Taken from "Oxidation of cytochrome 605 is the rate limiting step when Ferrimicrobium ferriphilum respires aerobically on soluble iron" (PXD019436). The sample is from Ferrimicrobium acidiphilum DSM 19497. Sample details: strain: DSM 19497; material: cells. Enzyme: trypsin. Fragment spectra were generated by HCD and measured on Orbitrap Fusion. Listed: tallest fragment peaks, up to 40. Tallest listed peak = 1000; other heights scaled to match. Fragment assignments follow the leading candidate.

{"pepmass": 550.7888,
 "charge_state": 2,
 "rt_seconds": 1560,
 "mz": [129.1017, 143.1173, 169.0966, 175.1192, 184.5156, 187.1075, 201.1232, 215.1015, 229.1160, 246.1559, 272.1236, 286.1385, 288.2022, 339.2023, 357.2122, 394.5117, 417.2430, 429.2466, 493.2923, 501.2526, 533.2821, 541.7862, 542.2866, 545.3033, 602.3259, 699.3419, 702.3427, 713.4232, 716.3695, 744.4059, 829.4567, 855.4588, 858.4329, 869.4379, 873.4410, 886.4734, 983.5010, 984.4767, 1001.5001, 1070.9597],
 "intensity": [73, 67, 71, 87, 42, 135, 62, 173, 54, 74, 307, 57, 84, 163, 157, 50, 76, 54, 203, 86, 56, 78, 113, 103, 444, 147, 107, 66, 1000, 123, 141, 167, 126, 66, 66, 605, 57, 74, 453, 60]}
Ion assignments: 175.1192 is y1, 187.1075 is a2, 215.1015 is b2, 272.1236 is b3, 286.1385 is internal-DGL, 288.2022 is y2, 417.2430 is y3, 501.2526 is y9++, 541.7862 is precursor-H2O++, 545.3033 is y4, 602.3259 is y5, 699.3419 is y6-NH3, 716.3695 is y6, 829.4567 is y7, 869.4379 is y8-NH3, 886.4734 is y8, 983.5010 is y9-H2O, 984.4767 is y9-NH3, 1001.5001 is y9
Suggested sequence: VDGLNGQELR - almost certain, 99%
Modified residues: none; Calculated monoisotopic mass: 1099.5622 Da; Mass error: +0.8 ppm; Backbone bonds with an ion: 9 of 9; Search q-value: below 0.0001; Source protein: Alanine--tRNA ligase (alaS, A0A0D8FXD1); Location: 760-769; Neutral mass: 1099.563 Da; Residues the ladder does not order: none